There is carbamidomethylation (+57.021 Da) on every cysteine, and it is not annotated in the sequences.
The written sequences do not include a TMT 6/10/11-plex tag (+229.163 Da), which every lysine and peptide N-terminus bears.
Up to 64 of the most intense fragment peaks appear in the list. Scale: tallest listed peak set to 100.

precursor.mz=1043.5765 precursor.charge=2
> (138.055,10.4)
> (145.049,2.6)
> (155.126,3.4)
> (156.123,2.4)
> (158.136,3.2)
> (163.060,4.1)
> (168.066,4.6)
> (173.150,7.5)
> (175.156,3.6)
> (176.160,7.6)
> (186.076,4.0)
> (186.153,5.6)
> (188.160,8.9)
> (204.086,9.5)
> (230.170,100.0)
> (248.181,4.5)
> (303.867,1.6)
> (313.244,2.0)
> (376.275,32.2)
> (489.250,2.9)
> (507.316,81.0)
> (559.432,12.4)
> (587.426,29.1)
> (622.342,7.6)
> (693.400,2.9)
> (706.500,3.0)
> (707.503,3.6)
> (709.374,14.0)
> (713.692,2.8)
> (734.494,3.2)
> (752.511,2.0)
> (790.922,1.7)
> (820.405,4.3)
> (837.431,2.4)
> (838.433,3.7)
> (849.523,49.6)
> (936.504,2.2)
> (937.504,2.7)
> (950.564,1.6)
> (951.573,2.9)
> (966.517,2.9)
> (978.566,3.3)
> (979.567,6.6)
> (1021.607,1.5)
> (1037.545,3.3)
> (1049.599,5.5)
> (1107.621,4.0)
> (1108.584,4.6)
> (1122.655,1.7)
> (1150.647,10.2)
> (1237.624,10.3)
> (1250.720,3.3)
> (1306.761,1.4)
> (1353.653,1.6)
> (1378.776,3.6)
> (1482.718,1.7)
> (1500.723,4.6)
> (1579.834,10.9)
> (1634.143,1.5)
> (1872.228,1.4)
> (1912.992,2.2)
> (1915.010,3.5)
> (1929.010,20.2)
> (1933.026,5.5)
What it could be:
1) KFEDATVQSDMK: 0.65
2) KFDEATVQSDMK: 0.35
Two adjacent residues could be the other way round.
Precursor neutral mass: 2085.138 Da
Fragment annotation, taking the likeliest candidate:
376.275  y1
507.316  y2
622.342  y3
709.374  y4
837.431  y5
936.504  y6
1037.545  y7
1108.584  y8
587.426  b1
734.494  b2
978.566  b4
1049.599  b5
1150.647  b6
1579.834  b10
820.405  y5-NH3
559.432  a1
706.500  a2
950.564  a4
1021.607  a5
1122.655  a6
230.170  cleaved tag

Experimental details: Proteolytic enzyme: trypsin. Tandem mass spectra were obtained on Q Exactive HF. Fragment m/z values are singly charged equivalents where a charge could be assigned, and as recorded otherwise.